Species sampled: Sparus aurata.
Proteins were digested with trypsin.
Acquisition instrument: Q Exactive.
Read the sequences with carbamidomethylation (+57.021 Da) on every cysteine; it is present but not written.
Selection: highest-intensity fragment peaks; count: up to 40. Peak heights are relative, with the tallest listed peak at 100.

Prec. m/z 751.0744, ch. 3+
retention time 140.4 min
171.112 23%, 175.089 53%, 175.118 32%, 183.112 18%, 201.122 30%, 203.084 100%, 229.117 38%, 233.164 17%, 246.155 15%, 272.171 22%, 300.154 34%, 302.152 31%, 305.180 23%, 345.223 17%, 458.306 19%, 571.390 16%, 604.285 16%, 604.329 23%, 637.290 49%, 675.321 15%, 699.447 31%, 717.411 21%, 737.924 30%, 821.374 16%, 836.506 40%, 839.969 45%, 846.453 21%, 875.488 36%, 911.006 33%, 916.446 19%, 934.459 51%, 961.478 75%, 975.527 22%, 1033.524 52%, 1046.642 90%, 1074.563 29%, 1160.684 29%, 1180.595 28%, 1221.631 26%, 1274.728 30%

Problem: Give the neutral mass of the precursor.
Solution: The value is 2250.201 Da, the product of (m/z − 1.00728) and 3.

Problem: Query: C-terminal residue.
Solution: R, arginine.

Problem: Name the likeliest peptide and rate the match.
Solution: {"MAVEAAGFSLNNPLHQIIVAR": "almost certain, 99%"}

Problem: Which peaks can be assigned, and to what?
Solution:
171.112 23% internal AV, 175.089 53% a2, 175.118 32% y1, 183.112 18% internal SL-H2O, 201.122 30% internal SL, 203.084 100% b2, 229.117 38% internal VE, 233.164 17% unknown, 246.155 15% y2, 272.171 22% unknown, 300.154 34% internal AVE, 302.152 31% b3, 305.180 23% unknown, 345.223 17% y3, 458.306 19% y4, 571.390 16% y5, 604.285 16% unknown, 604.329 23% unknown, 637.290 49% unknown, 675.321 15% unknown, 699.447 31% y6, 717.411 21% unknown, 737.924 30% y13 2+, 821.374 16% unknown, 836.506 40% y7, 839.969 45% y15 2+, 846.453 21% unknown, 875.488 36% y16 2+, 911.006 33% y17 2+, 916.446 19% unknown, 934.459 51% unknown, 961.478 75% unknown, 975.527 22% y18 2+, 1033.524 52% unknown, 1046.642 90% y9, 1074.563 29% unknown, 1160.684 29% y10, 1180.595 28% unknown, 1221.631 26% unknown, 1274.728 30% y11